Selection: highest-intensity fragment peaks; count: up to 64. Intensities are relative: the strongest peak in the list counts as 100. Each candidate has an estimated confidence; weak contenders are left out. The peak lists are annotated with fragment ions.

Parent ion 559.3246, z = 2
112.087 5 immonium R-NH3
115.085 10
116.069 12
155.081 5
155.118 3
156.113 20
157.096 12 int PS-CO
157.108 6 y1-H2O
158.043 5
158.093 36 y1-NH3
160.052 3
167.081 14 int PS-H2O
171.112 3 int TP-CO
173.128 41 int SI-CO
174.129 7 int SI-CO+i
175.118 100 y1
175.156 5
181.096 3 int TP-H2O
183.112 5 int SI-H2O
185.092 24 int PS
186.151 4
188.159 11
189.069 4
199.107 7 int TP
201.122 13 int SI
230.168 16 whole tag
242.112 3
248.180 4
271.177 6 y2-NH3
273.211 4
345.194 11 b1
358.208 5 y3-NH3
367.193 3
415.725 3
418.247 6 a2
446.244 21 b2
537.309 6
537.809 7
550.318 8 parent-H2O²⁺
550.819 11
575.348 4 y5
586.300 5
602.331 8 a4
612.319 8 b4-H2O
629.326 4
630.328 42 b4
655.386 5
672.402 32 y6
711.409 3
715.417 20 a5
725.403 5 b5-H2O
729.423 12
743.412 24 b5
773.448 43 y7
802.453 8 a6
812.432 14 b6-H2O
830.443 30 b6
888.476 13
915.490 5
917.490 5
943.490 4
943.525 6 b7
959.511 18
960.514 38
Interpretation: [+229.1629]-DTPSISIR
Assignment confidence: 0.99
Mods: a TMT 6/10/11-plex tag on the N-terminus
Molecular formula: C45[13C]4H85N12[15N]O16
Mass error: +0.4 ppm
Explained intensity: 72%
Bonds covered: 7 of 7
Precursor neutral mass: 1116.635 Da

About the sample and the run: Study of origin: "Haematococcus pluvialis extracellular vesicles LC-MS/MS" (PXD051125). Experimental condition: organism: Haematococcus pluvialis; material: extracellular vesicles from culture medium; treatment: high light (350 µmol/m2/s) and sodium acetate (45 mM) stress; extract: exosome protein extraction kit, tryptic peptides; method: TMT labelling, HPLC fractionation, LC-MS/MS. Proteins were digested with trypsin.